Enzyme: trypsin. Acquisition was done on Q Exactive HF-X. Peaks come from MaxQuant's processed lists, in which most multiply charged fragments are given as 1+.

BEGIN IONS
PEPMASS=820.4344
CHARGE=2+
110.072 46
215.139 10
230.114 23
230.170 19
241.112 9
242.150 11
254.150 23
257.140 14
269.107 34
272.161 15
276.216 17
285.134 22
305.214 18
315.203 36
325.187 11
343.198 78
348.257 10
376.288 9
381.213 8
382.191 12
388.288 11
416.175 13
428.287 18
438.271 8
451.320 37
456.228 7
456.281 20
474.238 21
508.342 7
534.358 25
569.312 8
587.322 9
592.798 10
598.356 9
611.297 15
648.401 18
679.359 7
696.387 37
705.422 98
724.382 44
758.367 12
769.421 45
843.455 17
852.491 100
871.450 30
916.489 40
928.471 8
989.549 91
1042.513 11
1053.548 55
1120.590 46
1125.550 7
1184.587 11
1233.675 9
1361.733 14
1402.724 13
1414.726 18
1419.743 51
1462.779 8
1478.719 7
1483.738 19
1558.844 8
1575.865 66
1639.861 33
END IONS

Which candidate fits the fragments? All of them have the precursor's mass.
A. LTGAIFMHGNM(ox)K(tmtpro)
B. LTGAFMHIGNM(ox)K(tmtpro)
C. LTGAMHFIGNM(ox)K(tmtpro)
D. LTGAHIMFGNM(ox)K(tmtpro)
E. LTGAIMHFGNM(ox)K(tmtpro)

E, sequence LTGAIMHFGNM(ox)K(tmtpro). Matches (b and y ions) = 12 for A, 10 for B, 12 for C, 11 for D and 16 for E.

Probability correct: 99%
Peak annotations:
852.491	y5-CH4SO
705.422	y4-CH4SO
989.549	y6-CH4SO
343.198	b4
1053.548	y6
110.072	immonium H
1120.590	y7-CH4SO
769.421	y4
724.382	b7
916.489	y5
451.320	y1
696.387	a7
315.203	a4
1639.861	p
871.450	b8
534.358	y2-CH4SO
230.114	internal TGA
254.150	b3-H2O
456.281	b5
305.214	whole tag
428.287	a5
648.401	y3-CH4SO
843.455	a8
272.161	b3
1361.733	y10-CH4SO
416.175	internal MHF
382.191	internal IMH
1184.587	y7
325.187	b4-H2O
1042.513	b10
242.150	internal GAI
592.798	y7^2
215.139	b2
598.356	y2
1233.675	y8-CH4SO
587.322	b6
928.471	b9
569.312	b6-H2O
438.271	b5-H2O
1462.779	y11-CH4SO
1125.550	b11-CH4SO